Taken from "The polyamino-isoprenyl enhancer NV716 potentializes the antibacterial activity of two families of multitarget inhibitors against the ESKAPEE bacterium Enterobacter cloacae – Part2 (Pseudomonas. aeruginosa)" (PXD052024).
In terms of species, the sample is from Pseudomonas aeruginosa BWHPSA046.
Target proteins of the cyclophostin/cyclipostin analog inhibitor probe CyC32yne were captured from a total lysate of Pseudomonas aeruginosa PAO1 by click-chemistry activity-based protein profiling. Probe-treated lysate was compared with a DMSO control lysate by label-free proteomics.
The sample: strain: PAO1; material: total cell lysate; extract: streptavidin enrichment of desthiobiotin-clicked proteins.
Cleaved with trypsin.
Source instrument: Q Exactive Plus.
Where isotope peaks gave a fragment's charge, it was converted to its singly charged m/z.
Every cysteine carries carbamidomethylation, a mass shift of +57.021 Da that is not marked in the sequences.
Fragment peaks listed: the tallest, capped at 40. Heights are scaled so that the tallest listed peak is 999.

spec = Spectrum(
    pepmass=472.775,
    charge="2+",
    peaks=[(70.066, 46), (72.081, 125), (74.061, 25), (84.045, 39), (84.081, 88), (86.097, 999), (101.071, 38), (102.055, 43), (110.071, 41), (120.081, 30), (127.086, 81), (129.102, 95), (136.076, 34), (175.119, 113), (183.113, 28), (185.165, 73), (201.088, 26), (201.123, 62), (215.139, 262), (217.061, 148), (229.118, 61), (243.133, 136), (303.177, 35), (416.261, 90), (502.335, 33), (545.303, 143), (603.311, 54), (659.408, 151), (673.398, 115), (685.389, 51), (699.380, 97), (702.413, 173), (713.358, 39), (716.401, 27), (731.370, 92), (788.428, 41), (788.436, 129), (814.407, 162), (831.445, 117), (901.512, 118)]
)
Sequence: IEAEIK(+43.01)AK (0.35); alternatively something unlisted (0.65)
Observed mass: 943.535 Da
Assigned peaks:
- 86.097: immonium L/I
- 215.139: a2
- 702.413: y6
- 243.133: b2
- 831.445: y7
- 129.102: y1-18
- 84.081: immonium K-17
- 201.123: y2-17
- 685.389: y6-17
- 102.055: immonium E
- 84.045: immonium E-18
- 502.335: y4
- 201.088: internal EA